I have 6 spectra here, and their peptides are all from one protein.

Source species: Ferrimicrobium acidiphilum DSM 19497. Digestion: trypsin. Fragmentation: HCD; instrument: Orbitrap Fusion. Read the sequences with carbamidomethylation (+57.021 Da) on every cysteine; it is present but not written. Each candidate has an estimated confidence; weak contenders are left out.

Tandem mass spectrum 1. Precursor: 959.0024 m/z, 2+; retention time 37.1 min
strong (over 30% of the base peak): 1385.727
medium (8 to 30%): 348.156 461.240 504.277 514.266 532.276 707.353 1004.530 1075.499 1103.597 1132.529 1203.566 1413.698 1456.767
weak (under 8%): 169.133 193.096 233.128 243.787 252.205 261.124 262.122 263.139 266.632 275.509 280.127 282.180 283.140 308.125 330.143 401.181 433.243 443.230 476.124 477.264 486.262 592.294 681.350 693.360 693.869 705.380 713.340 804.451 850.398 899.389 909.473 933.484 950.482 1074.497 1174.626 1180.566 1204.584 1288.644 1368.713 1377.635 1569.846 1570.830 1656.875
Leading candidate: PYSLAPNAVAEVIDTQTK (0.99)
Ions assigned:
m/z 233.128: a2
m/z 261.124: b2
m/z 282.180: LAP internal
m/z 283.140: APN internal
m/z 330.143: b3-H2O
m/z 348.156: b3
m/z 433.243: a4
m/z 443.230: b4-H2O
m/z 461.240: b4
m/z 477.264: y4
m/z 514.266: b5-H2O
m/z 532.276: b5
m/z 592.294: y5
m/z 693.360: y13++
m/z 705.380: y6
m/z 804.451: y7
m/z 933.484: y8
m/z 950.482: parent-NH3++
m/z 1004.530: y9
m/z 1103.597: y10
m/z 1174.626: y11
m/z 1368.713: y13-NH3
m/z 1385.727: y13
m/z 1456.767: y14
m/z 1569.846: y15
m/z 1656.875: y16

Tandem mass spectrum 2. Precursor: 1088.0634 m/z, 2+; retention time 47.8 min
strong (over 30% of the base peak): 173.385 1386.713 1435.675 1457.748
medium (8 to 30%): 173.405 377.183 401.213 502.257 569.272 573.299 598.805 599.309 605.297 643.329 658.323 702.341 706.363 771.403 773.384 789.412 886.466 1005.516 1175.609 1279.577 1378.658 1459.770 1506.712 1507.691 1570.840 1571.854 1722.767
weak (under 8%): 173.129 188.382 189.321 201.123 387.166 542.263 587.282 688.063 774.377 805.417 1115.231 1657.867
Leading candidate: LSGPYSLAPNAVAEVIDTQ(deam)TK (0.90)
Ions assigned:
m/z 173.129: a2
m/z 201.123: b2
m/z 587.282: b6-H2O
m/z 605.297: b6
m/z 706.363: y6
m/z 771.403: b8-H2O
m/z 789.412: b8
m/z 886.466: b9
m/z 1005.516: y9
m/z 1175.609: y11
m/z 1386.713: y13
m/z 1457.748: y14
m/z 1570.840: y15
m/z 1571.854: y15 13C
m/z 1657.867: y16

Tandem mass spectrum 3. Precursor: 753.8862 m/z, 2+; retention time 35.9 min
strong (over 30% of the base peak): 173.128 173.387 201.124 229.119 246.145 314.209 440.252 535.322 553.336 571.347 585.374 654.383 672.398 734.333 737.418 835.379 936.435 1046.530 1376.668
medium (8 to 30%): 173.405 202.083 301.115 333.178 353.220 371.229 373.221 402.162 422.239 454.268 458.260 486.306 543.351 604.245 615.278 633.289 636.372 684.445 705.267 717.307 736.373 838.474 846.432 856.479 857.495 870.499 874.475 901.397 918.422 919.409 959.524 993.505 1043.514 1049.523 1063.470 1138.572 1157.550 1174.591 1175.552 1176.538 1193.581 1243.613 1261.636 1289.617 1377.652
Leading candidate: TVLGSLTTTGDQSNL (0.99)
Ions assigned:
m/z 173.128: a2
m/z 201.124: b2
m/z 202.083: SN internal
m/z 229.119: y2-NH3
m/z 246.145: y2
m/z 301.115: GDQ internal
m/z 314.209: b3
m/z 333.178: y3
m/z 353.220: b4-H2O
m/z 371.229: b4
m/z 402.162: TGDQ internal
m/z 440.252: b5-H2O
m/z 458.260: b5
m/z 543.351: a6
m/z 553.336: b6-H2O
m/z 571.347: b6
m/z 615.278: y6-H2O
m/z 633.289: y6
m/z 654.383: b7-H2O
m/z 672.398: b7
m/z 717.307: y7-NH3
m/z 734.333: y7
m/z 835.379: y8
m/z 856.479: b9-H2O
m/z 874.475: b9
m/z 918.422: y9-H2O
m/z 919.409: y9-NH3
m/z 936.435: y9
m/z 1046.530: b11
m/z 1049.523: y10
m/z 1157.550: b12-NH3
m/z 1174.591: b12
m/z 1175.552: y12-H2O
m/z 1176.538: y12-NH3
m/z 1193.581: y12
m/z 1243.613: b13-H2O
m/z 1261.636: b13
m/z 1289.617: y13-NH3

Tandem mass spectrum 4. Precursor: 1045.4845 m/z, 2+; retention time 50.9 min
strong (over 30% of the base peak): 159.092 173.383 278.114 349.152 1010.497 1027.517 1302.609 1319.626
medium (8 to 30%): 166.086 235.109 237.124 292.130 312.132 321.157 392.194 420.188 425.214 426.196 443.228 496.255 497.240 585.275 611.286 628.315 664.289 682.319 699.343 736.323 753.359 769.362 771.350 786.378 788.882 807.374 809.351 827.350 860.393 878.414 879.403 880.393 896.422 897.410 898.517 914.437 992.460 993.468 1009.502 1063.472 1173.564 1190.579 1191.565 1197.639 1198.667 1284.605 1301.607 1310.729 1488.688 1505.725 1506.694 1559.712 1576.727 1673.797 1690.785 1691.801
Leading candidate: ANGSIANASGALYEWAGGYAF (0.99)
Ions assigned:
m/z 159.092: Imm-W
m/z 166.086: y1
m/z 235.109: YA internal
m/z 237.124: y2
m/z 278.114: GGY internal
m/z 292.130: GYA internal
m/z 312.132: b4-H2O
m/z 349.152: AGGY internal
m/z 425.214: b5-H2O
m/z 426.196: b5-NH3
m/z 443.228: b5
m/z 496.255: b6-H2O
m/z 497.240: b6-NH3
m/z 585.275: y6
m/z 611.286: b7-NH3
m/z 628.315: b7
m/z 682.319: b8-NH3
m/z 699.343: b8
m/z 769.362: b9-NH3
m/z 771.350: y7
m/z 786.378: b9
m/z 896.422: b11-H2O
m/z 897.410: b11-NH3
m/z 914.437: b11
m/z 1009.502: b12-H2O
m/z 1010.497: b12-NH3
m/z 1027.517: b12
m/z 1063.472: y9
m/z 1173.564: b13-NH3
m/z 1190.579: b13
m/z 1301.607: b14-H2O
m/z 1302.609: b14-NH3
m/z 1319.626: b14
m/z 1488.688: b15-NH3
m/z 1505.725: b15
m/z 1559.712: b16-NH3
m/z 1576.727: b16
m/z 1690.785: b18
m/z 1691.801: b18 13C

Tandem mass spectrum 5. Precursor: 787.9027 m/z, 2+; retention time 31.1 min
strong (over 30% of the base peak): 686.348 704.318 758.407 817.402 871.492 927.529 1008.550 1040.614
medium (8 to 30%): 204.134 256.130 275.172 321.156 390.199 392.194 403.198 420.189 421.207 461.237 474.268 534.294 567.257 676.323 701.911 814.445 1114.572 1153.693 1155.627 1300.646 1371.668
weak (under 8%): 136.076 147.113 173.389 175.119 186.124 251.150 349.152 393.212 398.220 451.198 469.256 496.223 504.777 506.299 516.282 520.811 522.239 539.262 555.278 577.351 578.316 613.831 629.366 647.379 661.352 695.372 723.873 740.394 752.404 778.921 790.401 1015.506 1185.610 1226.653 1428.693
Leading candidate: AGGYAFHLPTVADAGK (0.99)
Ions assigned:
m/z 136.076: Imm-Y
m/z 147.113: y1
m/z 186.124: y2-H2O
m/z 204.134: y2
m/z 251.150: HL internal
m/z 275.172: y3
m/z 321.156: a4
m/z 349.152: b4
m/z 390.199: y4
m/z 392.194: a5
m/z 398.220: FHL internal
m/z 420.189: b5
m/z 461.237: y5
m/z 469.256: AFHL internal
m/z 504.777: y10++
m/z 539.262: a6
m/z 555.278: PTVADA internal
m/z 567.257: b6
m/z 578.316: y11++
m/z 613.831: y12++
m/z 661.352: y7
m/z 676.323: a7
m/z 686.348: b14++
m/z 695.372: y13++
m/z 704.318: b7
m/z 723.873: y14++
m/z 740.394: y8-H2O
m/z 758.407: y8
m/z 817.402: b8
m/z 871.492: y9
m/z 1008.550: y10
m/z 1015.506: b10
m/z 1114.572: b11
m/z 1155.627: y11
m/z 1185.610: b12
m/z 1226.653: y12
m/z 1300.646: b13
m/z 1371.668: b14
m/z 1428.693: b15

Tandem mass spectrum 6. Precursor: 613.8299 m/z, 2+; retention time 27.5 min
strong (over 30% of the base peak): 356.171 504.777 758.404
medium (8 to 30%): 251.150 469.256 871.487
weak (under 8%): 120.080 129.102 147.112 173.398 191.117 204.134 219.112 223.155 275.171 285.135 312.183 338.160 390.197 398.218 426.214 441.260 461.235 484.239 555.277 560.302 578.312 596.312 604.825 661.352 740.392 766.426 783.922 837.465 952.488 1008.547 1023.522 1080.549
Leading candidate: AFHLPTVADAGK (0.99)
Ions assigned:
m/z 120.080: Imm-F
m/z 129.102: y1-H2O
m/z 147.112: y1
m/z 191.117: a2
m/z 204.134: y2
m/z 219.112: b2
m/z 223.155: HL-CO internal
m/z 251.150: HL internal
m/z 275.171: y3
m/z 285.135: FH internal
m/z 338.160: b3-H2O
m/z 356.171: b3
m/z 390.197: y4
m/z 398.218: FHL internal
m/z 441.260: a4
m/z 461.235: y5
m/z 469.256: b4
m/z 484.239: PTVAD internal
m/z 504.777: y10++
m/z 555.277: PTVADA internal
m/z 560.302: y6
m/z 578.312: y11++
m/z 604.825: parent-H2O++
m/z 661.352: y7
m/z 740.392: y8-H2O
m/z 758.404: y8
m/z 766.426: b7
m/z 837.465: b8
m/z 871.487: y9
m/z 952.488: b9
m/z 1008.547: y10
m/z 1023.522: b10
m/z 1080.549: b11

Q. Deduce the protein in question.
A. Uncharacterized protein (FEAC_09450, A0A0D8FVC6).

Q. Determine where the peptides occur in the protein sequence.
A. LSGPYSLAPNAVAEVIDTQTK (115-135), PYSLAPNAVAEVIDTQTK (118-135), TVLGSLTTTGDQSNL (136-150), ANGSIANASGALYEWAGGYAF (639-659), AGGYAFHLPTVADAGK (654-669), AFHLPTVADAGK (658-669).

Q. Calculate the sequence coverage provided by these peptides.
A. They account for 67 of the protein's 888 residues (8%).